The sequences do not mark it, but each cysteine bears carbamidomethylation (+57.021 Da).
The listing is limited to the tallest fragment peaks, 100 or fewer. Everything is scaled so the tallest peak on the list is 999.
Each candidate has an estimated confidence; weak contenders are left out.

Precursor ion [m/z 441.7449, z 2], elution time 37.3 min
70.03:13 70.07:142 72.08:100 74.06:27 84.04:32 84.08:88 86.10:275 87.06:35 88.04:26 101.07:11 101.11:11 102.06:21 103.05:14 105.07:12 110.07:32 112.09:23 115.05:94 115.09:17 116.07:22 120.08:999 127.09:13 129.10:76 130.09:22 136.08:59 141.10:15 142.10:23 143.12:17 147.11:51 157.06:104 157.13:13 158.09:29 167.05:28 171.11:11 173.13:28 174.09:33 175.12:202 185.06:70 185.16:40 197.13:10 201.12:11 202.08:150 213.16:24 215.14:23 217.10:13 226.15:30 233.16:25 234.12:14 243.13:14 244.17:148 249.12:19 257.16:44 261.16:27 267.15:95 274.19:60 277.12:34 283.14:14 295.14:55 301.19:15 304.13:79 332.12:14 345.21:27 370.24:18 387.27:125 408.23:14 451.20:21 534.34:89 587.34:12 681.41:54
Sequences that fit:
  SNFFLVR (99%)
Mass error: -0.8 ppm; Share of listed intensity explained: 63%; Cleavages seen: 5 of 6; Precursor neutral mass: 881.475 Da
Matched peaks:
Imm-F	120.08
Imm-L/I	86.10
y1	175.12
b2	202.08
y3	387.27
Imm-V	72.08
internal FF-CO	267.15
y4	534.34
b2-NH3	185.06
y2	274.19
internal FF	295.14
y5	681.41
y2-NH3	257.16
internal LV-CO	185.16
Imm-N	87.06
a2	174.09
y1-NH3	158.09
internal FL	261.16
internal FL-CO	233.16
internal LV	213.16
Imm-R-NH3	112.09
y3-NH3	370.24
b3-NH3	332.12
internal FFL	408.23

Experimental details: Proteolytic enzyme: trypsin. These are HCD spectra.